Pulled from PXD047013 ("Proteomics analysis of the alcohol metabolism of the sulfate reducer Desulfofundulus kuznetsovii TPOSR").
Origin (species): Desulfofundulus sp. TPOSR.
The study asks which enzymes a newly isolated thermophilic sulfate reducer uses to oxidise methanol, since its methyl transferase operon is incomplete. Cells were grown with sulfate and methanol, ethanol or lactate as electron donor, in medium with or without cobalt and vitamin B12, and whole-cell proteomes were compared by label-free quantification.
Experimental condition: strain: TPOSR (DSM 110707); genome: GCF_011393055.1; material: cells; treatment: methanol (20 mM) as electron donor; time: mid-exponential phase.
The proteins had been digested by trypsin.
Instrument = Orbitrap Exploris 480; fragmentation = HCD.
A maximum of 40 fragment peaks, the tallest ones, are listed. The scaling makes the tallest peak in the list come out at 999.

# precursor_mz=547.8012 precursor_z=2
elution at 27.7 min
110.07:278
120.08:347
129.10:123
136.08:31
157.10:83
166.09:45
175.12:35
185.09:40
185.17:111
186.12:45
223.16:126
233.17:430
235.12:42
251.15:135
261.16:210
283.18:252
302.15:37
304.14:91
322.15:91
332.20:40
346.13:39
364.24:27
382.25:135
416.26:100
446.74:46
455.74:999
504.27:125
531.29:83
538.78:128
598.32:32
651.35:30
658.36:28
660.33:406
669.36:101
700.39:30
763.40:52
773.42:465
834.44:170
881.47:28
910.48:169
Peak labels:
mz,ion
166.09,y1 +F
763.40,y7
834.44,y8 +A
261.16,b2 +FL
332.20,b3 +A
658.36,y6-H2O
233.17,a2
283.18,PGK internal
382.25,PGKV internal
120.08,imm. F
Candidate: FLASEPGKVF
Chance of being right: 50%
Other candidates: other, 50%